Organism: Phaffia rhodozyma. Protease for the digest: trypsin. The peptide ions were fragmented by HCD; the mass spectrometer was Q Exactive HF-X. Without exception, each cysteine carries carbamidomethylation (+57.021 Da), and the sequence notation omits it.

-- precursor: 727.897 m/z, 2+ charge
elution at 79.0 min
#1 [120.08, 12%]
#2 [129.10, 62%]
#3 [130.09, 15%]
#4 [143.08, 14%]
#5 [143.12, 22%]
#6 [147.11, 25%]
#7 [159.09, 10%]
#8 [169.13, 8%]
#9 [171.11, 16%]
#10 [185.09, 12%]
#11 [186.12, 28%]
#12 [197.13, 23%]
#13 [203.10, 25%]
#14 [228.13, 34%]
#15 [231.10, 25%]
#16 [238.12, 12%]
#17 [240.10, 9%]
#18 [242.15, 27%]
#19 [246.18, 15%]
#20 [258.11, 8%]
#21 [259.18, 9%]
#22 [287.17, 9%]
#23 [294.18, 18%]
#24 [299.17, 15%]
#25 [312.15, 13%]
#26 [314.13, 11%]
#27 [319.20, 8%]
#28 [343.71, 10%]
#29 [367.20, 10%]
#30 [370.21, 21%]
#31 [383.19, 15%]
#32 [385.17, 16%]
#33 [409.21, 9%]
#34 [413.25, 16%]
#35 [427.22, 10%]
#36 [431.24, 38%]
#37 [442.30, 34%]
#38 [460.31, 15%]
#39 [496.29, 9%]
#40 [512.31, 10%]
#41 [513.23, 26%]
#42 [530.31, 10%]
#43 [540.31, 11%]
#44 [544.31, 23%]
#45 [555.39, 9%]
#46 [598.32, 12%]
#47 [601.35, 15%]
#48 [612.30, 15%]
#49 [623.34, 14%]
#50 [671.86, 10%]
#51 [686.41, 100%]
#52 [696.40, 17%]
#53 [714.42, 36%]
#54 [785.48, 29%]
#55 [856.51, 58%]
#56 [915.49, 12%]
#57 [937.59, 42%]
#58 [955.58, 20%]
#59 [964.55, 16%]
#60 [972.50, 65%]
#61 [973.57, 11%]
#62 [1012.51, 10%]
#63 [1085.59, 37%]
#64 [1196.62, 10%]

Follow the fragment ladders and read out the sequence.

The neutral mass calculated from the precursor m/z 727.897 and charge 2+ is 1453.779 Da.

From the C-terminus, the y series, with water plus one proton (19.018) as its origin:
y1 147.11: +128.09 = K
y2 294.18: +147.07 = F
y3 431.24: +137.06 = H
y4 530.31: +99.07 = V
y5 601.35: +71.04 = A
y7 915.49: +314.14 = a gap that could be Q + W
y8 972.50: +57.01 = G
y9 1085.59: +113.09 = L/I
From: last y ion; to: whole peptide (MH+); difference: 369.20 = unidentified residues

The b ions, taken from the N-terminus, build up from a proton (1.007):
b2 143.08: +142.07 = tentatively A + A
b3 242.15: +99.07 = V
b4 370.21: +128.06 = Q

These singly charged ions give only part of the sequence: [gap 142.07]VQLG[gap 314.14]AVHFK. L stands for leucine or isoleucine, which have the same mass.

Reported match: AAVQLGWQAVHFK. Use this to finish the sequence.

142.07 Da is AA, whose residues add up to 142.074.
314.14 Da is WQ, whose residues add up to 314.138.
Whole peptide: calculated 1453.783 Da, measured 1453.779.

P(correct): 0.99
Ions assigned: 120.08 (Imm-F); 129.10 (y1-H2O); 130.09 (y1-NH3); 143.08 (b2); 147.11 (y1); 159.09 (Imm-W); 242.15 (b3); 294.18 (y2); 299.17 (int AVQ); 370.21 (b4); 431.24 (y3); 530.31 (y4); 601.35 (y5); 915.49 (y7); 972.50 (y8); 1085.59 (y9); 1196.62 (y10-NH3)